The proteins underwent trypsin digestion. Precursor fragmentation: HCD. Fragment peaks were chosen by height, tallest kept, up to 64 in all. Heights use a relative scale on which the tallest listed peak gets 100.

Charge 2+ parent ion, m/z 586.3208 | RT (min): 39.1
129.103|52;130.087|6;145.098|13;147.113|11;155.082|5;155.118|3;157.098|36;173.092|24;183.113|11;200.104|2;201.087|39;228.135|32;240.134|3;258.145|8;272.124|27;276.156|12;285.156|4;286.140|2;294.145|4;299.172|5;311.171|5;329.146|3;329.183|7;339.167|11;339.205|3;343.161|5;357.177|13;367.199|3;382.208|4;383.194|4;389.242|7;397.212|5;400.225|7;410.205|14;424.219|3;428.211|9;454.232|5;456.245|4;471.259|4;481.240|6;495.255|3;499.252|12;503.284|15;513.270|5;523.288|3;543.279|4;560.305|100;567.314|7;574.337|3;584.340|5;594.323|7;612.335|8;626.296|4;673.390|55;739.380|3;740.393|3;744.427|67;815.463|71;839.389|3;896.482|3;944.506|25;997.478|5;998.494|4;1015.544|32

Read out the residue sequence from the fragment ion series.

The neutral mass is 1170.627 Da for the 2+ precursor at m/z 586.3208.

The y series is read from the C-terminus and starts from water plus a proton (19.018):
y1 147.113: +128.095 = K
y2 276.156: +129.043 = E
y3 389.242: +113.086 = L/I
y4 503.284: +114.042 = N
y5 560.305: +57.021 = G
y6 673.390: +113.085 = L/I
y7 744.427: +71.037 = A
y8 815.463: +71.036 = A
y9 944.506: +129.043 = maybe E
y10 1015.544: +71.038 = A
Subtract the last y ion from the whole peptide (MH+): 156.09 = a gap that may be R, or G + V (this step gives no order)

The b ions, taken from the N-terminus, build up from a proton (1.007):
b? 157.098: +156.091 = a gap that may be R, or G + V (this step gives no order)
b? 228.135: +71.037 = A
b? 357.177: +129.042 = maybe E
b? 428.211: +71.034 = A
b? 499.252: +71.041 = A
b? 612.335: +113.083 = L/I
b? 896.482: +284.147 = a gap that may be F + H, or Q + R (this step gives no order)
Delta mass, final b ion to full peptide (MH+ minus water): 257.14 = a gap that may be E + K, or R + T (this step gives no order)

Putting the steps together: <156.091>A<129.042>AALGNLEK. This is not a full sequence. I and L are not distinguished.

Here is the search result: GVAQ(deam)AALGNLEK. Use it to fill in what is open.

Gap 156.091 -> GV (156.090)
Gap 129.042 -> Q(deam) (129.043)
The peptide's calculated mass is 1170.624 Da.

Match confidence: confident, 99%
What each peak is: 147.113 -> y1, 276.156 -> y2, 389.242 -> y3, 503.284 -> y4, 560.305 -> y5, 673.390 -> y6, 744.427 -> y7, 815.463 -> y8, 944.506 -> y9, 1015.544 -> y10, 157.098 -> b2, 228.135 -> b3, 357.177 -> b4, 428.211 -> b5, 499.252 -> b6, 612.335 -> b7, 896.482 -> b10, 130.087 -> y1-NH3, 258.145 -> y2-H2O, 543.279 -> y5-NH3, 339.167 -> b4-H2O, 410.205 -> b5-H2O, 481.240 -> b6-H2O, 594.323 -> b7-H2O, 129.103 -> a2, 329.183 -> a4, 471.259 -> a6, 584.340 -> a7, 173.092 -> int. AQ(deam)-CO, 201.087 -> int. AQ(deam), 272.124 -> int. AQ(deam)A, 285.156 -> int. LGN, 343.161 -> int. AQ(deam)AA